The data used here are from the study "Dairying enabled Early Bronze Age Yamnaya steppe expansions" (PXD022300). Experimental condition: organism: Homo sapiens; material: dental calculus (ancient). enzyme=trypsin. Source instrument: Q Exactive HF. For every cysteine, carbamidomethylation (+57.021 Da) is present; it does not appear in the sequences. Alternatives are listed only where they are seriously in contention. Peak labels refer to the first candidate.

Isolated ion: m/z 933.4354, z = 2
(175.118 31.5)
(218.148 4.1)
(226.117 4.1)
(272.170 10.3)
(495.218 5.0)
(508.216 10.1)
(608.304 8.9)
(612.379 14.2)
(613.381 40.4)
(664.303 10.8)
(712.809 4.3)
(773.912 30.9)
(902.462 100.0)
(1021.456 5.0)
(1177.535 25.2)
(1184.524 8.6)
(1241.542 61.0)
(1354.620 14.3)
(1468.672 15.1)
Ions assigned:
1241.542,y_11+
175.118,y_1+
1468.672,y_13+
1354.620,y_12+
664.303,y_6+
508.216,y_4+
608.304,b_7-NH3+
1184.524,y_10+
1021.456,y_9+
495.218,b_6-NH3+
226.117,b_3+
Call: GPATANLGYEEVGVSMDR, fairly confident, 85%; alternatively something else, doubtful, 15%
Elemental formula: C78H124N22O29S
Theoretical neutral mass: 1864.8625 Da
Explained intensity: 43%
Residues the ladder does not order: G1-A3, T4-A5, E10-V12, G13-V14, S15-D17